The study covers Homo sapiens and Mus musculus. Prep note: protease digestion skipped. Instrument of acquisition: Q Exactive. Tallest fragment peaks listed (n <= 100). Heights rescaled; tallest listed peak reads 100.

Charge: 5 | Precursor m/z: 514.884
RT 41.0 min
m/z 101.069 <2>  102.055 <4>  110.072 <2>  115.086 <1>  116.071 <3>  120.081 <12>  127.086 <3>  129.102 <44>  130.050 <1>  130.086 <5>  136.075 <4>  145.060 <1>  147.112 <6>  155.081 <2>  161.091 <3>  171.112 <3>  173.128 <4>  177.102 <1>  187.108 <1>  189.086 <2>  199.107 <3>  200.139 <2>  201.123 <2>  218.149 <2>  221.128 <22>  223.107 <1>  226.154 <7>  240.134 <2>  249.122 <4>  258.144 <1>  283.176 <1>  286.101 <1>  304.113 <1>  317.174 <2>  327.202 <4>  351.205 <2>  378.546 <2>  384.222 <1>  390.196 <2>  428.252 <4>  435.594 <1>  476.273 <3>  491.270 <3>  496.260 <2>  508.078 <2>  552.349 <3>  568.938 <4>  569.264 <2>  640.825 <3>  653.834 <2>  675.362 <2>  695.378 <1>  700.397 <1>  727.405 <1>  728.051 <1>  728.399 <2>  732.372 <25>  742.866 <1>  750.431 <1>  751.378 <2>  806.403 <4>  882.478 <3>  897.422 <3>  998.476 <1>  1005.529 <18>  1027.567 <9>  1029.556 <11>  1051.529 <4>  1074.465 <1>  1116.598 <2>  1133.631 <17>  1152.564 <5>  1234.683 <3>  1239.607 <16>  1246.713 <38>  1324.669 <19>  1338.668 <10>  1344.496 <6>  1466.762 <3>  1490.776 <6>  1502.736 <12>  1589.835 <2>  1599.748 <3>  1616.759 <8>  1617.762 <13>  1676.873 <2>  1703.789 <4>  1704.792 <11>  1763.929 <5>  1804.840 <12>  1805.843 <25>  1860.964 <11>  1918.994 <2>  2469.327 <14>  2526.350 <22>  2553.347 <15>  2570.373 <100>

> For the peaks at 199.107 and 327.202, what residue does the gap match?
Between the peaks lies a gap of 128.095, matching lysine (K), for which the residue mass is 128.095.

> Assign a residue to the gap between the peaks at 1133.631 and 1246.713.
A gap of 113.082 fits leucine or isoleucine (L/I), residue mass 113.084.

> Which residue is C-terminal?
Lysine (K)

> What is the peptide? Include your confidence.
{"TPKTPKGPSSVEDIKAKMQASIEK": "high, 99%"}

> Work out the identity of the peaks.
y1 147.112
y4 476.273
y6 675.362
y7 806.403
y9 1005.529
y10 1133.631
y10 3+ 378.546
y11 1246.713
y13 1490.776
y14 1589.835
y15 1676.873
y16 1763.929
y17 1860.964
y23 2469.327
b2 199.107
b3 327.202
b4 428.252
b10 2+ 491.270
b13 1324.669
b21 3+ 728.051
y1-H2O 129.102
y1-NH3 130.086
y2-H2O 258.144
y10-NH3 1116.598
b13-H2O 2+ 653.834
a2 171.112
prec 2570.373
int(PKG) 283.176
int(TPKG) 384.222
int(PKTPK) 552.349
imm. E 102.055

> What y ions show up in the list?
y1, y4, y6, y7, y9, y10, y11, y13, y14, y15, y16, y17 and y23.

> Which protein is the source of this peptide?
Nucleophosmin (NPM1, P06748, Homo sapiens), residues 234 to 257 (shared; other genes: 1).

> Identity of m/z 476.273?
The peak at m/z 476.273 is assigned to y4, which represents the last 4 residues (SIEK), charge 1+.

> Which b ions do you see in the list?
b2, b3, b4, b10, b13 and b21.